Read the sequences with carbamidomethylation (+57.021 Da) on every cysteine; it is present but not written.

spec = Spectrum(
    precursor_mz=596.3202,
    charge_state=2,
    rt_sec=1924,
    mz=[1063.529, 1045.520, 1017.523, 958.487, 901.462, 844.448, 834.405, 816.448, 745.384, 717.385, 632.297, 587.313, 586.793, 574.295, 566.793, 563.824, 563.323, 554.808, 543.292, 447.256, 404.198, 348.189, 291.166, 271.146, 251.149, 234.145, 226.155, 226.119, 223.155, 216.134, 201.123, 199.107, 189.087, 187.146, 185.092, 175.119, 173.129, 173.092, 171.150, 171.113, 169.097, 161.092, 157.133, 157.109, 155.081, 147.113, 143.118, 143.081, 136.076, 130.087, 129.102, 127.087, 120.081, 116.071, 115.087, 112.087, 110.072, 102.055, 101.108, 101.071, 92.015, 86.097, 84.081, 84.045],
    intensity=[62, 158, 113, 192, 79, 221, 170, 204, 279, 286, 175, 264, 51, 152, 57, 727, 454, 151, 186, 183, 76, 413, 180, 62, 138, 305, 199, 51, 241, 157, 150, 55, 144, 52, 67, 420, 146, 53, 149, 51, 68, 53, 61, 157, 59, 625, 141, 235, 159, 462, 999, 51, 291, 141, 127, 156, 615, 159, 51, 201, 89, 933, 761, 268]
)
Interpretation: RPFCAIVGGSK
Posterior probability: 99%
Next best: nothing close
Mods: only the fixed ones; Monoisotopic mass: 1190.6230 Da; Bond coverage: 6 of 10; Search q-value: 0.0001; Organism: Phaeocystis antarctica; Neutral mass: 1190.626 Da
Peak annotations:
immonium K-NH3	84.08
immonium L/I	86.10
immonium K	101.11
immonium R-NH3	112.09
immonium F	120.08
y1-H2O	129.10
y1-NH3	130.09
y1	147.11
y2-H2O	216.13
y2	234.15
y3	291.17
y4	348.19
y5	447.26
parent-H2O++	587.31
b5	632.30
a6	717.39
b6	745.38
b7	844.45
b8	901.46
b9	958.49
y10-H2O	1017.52
b10	1045.52

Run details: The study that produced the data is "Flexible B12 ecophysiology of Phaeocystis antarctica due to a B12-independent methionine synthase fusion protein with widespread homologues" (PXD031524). The specimen is from Phaeocystis antarctica. Proteolysis: trypsin. Instrument | Q Exactive.